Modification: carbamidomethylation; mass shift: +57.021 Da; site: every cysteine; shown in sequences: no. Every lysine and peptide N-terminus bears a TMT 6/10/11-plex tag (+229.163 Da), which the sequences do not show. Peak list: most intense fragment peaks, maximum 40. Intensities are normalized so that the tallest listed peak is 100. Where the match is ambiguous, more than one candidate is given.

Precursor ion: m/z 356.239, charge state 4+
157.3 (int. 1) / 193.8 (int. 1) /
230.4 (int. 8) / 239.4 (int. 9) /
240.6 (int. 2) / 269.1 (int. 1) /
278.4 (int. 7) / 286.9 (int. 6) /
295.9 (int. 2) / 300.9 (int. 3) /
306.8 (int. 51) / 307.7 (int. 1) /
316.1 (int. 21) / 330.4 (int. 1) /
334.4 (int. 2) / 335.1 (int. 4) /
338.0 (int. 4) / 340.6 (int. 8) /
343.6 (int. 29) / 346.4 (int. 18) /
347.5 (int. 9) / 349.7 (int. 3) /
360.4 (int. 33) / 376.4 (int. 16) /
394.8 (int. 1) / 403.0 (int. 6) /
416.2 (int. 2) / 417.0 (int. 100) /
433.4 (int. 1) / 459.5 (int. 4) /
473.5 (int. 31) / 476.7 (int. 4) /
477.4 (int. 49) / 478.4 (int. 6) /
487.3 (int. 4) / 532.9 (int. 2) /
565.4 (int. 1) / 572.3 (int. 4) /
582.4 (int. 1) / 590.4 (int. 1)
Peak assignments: 376.4: y1, 477.4: y2, 239.4: y2++, 346.4: y7+++, 360.4: b4++, 417.0: b5++, 473.5: b6++, 316.1: b6+++, 572.3: y3-H2O, 478.4: y2 13C
Candidates, best first:
1) RPVHLLTK (very strong, 99%)
Molecular formula: C60[13C]8H118N16[15N]2O14
Explained intensity: 63%
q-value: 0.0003
Taxon: Paratrimastix pyriformis

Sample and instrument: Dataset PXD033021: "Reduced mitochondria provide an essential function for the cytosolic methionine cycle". Origin (species): Paratrimastix pyriformis. The sample: material: cells; tmt channels: differential centrifugation subcellular fractions (LOPIT). Digestion: trypsin. For these measurements the instrument was Orbitrap Fusion and fragmentation was done by CID. Expect fragment mass errors of up to 0.5 m/z.